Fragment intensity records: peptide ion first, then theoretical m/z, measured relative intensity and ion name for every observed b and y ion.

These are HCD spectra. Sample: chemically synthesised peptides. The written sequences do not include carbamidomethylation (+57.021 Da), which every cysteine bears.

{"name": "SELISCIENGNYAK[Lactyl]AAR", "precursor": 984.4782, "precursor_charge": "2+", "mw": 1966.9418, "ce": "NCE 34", "mz": [175.119, 217.082, 246.156, 317.193, 330.166, 588.346, 751.410, 865.453, 922.474, 1036.517, 1165.560, 1278.644], "ab": [60, 93, 18, 18, 91, 18, 23, 17, 50, 51, 100, 36], "assignment": ["y1", "b2", "y2", "y3", "b3", "y5", "y6", "y7", "y8", "y9", "y10", "y11"]}

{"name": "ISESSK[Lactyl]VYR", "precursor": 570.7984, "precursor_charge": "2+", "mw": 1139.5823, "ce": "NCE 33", "mz": [175.119, 201.123, 338.182, 437.251, 637.367, 724.399, 811.431, 940.473, 1027.505], "ab": [61, 26, 19, 12, 12, 14, 52, 80, 100], "assignment": ["y1", "b2", "y2", "y3", "y4", "y5", "y6", "y7", "y8"]}

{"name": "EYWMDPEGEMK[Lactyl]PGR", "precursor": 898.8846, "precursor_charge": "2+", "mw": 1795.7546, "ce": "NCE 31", "mz": [175.119, 232.140, 293.113, 329.193, 479.193, 529.309, 536.758, 594.272, 610.233, 660.350, 725.260, 789.392, 822.313, 846.414, 951.355, 975.456, 1008.377, 1072.509, 1137.419, 1187.536, 1268.460, 1318.577, 1468.576, 1504.656], "ab": [8, 3, 17, 43, 15, 8, 8, 1, 2, 10, 1, 2, 1, 17, 1, 4, 1, 100, 1, 26, 1, 13, 1, 4], "assignment": ["y1", "y2", "b2", "y3", "b3", "y4", "y9(2+)", "y10(2+)", "b4", "y5", "b5", "y6", "b6", "y7", "b7", "y8", "b8", "y9", "b9", "y10", "b10", "y11", "b11", "y12"]}

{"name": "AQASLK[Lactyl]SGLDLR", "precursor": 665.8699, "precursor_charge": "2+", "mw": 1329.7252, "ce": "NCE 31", "mz": [175.119, 200.103, 271.140, 288.203, 403.230, 430.745, 471.256, 487.287, 516.314, 522.272, 573.336, 630.351, 660.367, 671.372, 860.484, 973.568, 1060.600, 1131.637], "ab": [52, 100, 33, 60, 4, 3, 7, 2, 1, 5, 21, 10, 50, 4, 51, 19, 57, 60], "assignment": ["y1", "b2", "b3", "y2", "y3", "y7(2+)", "b5", "y8(2+)", "y4", "b10(2+)", "y5", "y11(2+)", "y6", "b6", "y7", "y8", "y9", "y10"]}

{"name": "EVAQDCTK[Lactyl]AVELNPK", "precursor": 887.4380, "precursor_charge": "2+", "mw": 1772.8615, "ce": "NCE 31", "mz": [147.113, 229.118, 244.166, 300.155, 358.208, 428.214, 471.293, 485.782, 536.306, 543.241, 600.335, 699.404, 708.837, 770.441, 970.557, 1004.435, 1071.604, 1075.472, 1346.662], "ab": [13, 56, 100, 16, 39, 5, 29, 2, 1, 2, 59, 33, 1, 45, 25, 3, 23, 3, 2], "assignment": ["y1", "b2", "y2", "b3", "y3", "b4", "y4", "y8(2+)", "y9(2+)", "b5", "y5", "y6", "b12(2+)", "y7", "y8", "b8", "y9", "b9", "y11"]}

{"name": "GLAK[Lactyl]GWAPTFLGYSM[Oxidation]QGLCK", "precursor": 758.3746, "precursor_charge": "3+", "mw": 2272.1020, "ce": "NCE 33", "mz": [147.113, 171.113, 242.150, 376.675, 442.266, 477.249, 499.287, 685.367, 756.404, 954.504, 1059.460], "ab": [56, 100, 43, 13, 24, 17, 16, 24, 72, 29, 52], "assignment": ["y1", "b2", "b3", "y6(2+)", "b4", "y4", "b5", "b6", "b7", "b9", "y9"]}

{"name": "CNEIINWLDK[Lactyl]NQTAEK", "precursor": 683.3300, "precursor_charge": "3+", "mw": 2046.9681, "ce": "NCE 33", "mz": [147.113, 276.155, 347.193, 445.733, 448.240, 503.246, 576.299, 690.342, 890.458, 1005.485, 1118.569, 1304.648, 1418.691], "ab": [17, 9, 15, 3, 23, 2, 13, 32, 17, 100, 24, 4, 3], "assignment": ["y1", "y2", "y3", "y7(2+)", "y4", "y8(2+)", "y5", "y6", "y7", "y8", "y9", "y10", "y11"]}

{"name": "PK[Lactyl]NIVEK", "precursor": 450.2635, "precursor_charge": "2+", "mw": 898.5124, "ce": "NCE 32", "mz": [147.113, 263.155, 276.155, 298.176, 312.689, 375.224, 401.737, 412.219, 488.308, 525.303, 602.351, 624.372, 753.414, 802.467], "ab": [100, 8, 47, 25, 3, 14, 2, 38, 2, 78, 18, 28, 9, 29], "assignment": ["y1", "b4(2+)", "y2", "b2", "b5(2+)", "y3", "y6(2+)", "b3", "y4", "b4", "y5", "b5", "b6", "y6"]}

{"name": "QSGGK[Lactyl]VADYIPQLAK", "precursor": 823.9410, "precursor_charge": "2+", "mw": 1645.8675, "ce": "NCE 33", "mz": [147.113, 216.098, 218.150, 273.119, 330.141, 331.234, 459.293, 530.257, 556.345, 629.325, 669.429, 700.362, 832.493, 947.520, 978.453, 1018.557, 1091.537, 1117.625, 1317.741, 1374.763, 1431.784, 1518.816], "ab": [6, 6, 8, 1, 25, 13, 3, 5, 100, 2, 6, 1, 9, 12, 2, 33, 1, 19, 2, 1, 3, 1], "assignment": ["y1", "b2", "y2", "b3", "b4", "y3", "y4", "b5", "y5", "b6", "y6", "b7", "y7", "y8", "b9", "y9", "b10", "y10", "y11", "y12", "y13", "y14"]}

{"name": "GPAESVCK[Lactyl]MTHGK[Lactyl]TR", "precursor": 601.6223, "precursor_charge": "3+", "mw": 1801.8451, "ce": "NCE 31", "mz": [155.081, 175.119, 226.119, 276.167, 335.685, 355.161, 386.209, 442.193, 451.729, 476.283, 533.304, 551.787, 567.252, 631.803, 635.781, 670.363, 701.292, 771.411, 814.874, 901.408, 902.451, 1102.567, 1133.497, 1327.577], "ab": [100, 15, 47, 7, 6, 14, 5, 4, 4, 3, 28, 5, 1, 1, 1, 23, 1, 24, 1, 1, 26, 6, 1, 1], "assignment": ["b2", "y1", "b3", "y2", "y5(2+)", "b4", "y6(2+)", "b5", "y7(2+)", "y3", "y4", "y8(2+)", "b10(2+)", "y9(2+)", "b11(2+)", "y5", "b7", "y6", "b14(2+)", "b8", "y7", "y8", "b10", "b12"]}